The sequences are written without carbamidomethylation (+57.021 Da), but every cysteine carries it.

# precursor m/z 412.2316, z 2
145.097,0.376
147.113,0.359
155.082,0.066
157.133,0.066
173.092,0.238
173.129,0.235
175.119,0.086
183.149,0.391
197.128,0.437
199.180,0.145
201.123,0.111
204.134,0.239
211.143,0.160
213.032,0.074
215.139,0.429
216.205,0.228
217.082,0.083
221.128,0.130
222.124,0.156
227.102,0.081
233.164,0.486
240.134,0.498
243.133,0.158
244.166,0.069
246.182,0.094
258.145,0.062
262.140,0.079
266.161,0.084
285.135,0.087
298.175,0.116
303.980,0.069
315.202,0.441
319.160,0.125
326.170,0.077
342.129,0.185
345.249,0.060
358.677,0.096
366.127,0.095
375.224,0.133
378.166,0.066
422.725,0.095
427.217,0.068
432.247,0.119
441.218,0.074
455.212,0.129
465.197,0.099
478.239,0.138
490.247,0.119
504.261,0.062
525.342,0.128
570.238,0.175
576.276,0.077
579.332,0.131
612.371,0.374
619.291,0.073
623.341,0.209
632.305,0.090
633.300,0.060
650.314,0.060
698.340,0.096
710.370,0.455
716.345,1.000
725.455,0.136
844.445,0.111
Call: ISYDVVK - strong, 90%
Modified residues: none | Chemical formula: C38H62N8O12 | Precursor mass error: -0.1 ppm | Explained intensity: 14% | Backbone bonds with an ion: 5 of 6 | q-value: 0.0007 | Protein: Coatomer subunit gamma-2 (COPG2, A2VE21) | Position in protein: 169-175 | Taxon: Bos taurus | Neutral mass: 822.449 Da
Explained peaks: 710.370 y6, 147.113 y1, 173.129 a2, 623.341 y5, 201.123 b2, 246.182 y2, 345.249 y3
Further peaks fit a co-eluting peptide: FIEKPEDLDK (3+), giving 262.140 y2, 375.224 y3, 490.247 y4, 619.291 y5, 716.345 y6, 844.445 y7

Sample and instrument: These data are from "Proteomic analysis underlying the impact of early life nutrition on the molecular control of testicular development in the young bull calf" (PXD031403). The sample comes from Bos taurus. Recorded for this sample: material: testes parenchyma. The digest was prepared with trypsin. Tandem mass spectra were obtained on Q Exactive by means of HCD fragmentation.